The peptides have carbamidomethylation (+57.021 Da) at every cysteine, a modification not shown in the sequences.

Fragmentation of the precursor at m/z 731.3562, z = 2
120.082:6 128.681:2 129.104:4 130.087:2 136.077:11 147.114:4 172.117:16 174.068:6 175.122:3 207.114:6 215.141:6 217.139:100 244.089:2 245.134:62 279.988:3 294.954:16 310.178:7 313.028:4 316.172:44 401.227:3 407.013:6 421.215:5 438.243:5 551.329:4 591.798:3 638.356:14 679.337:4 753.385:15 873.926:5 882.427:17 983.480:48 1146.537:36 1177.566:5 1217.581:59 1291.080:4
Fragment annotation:
147.114  y1
310.178  y2
438.243  y3
551.329  y4
638.356  y5
753.385  y6
882.427  y7
983.480  y8
1146.537  y9
1217.581  y10
245.134  b2
316.172  b3
129.104  y1-H2O
130.087  y1-NH3
421.215  y3-NH3
217.139  a2
136.077  imm. Y
Matches:
1. MLAYTEDSLQYK [99%]
Mods: none | Calculated mass: 1460.6857 Da | Precursor error: +8.3 ppm | Intensity explained: 82% | Bonds covered: 10 of 11 | Source protein: Major facilitator superfamily domain-containing protein 4A (MFSD4A, Q8N468) | Taxon: Homo sapiens | Precursor neutral mass: 1460.698 Da

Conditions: This sample is of Homo sapiens origin. These are HCD spectra.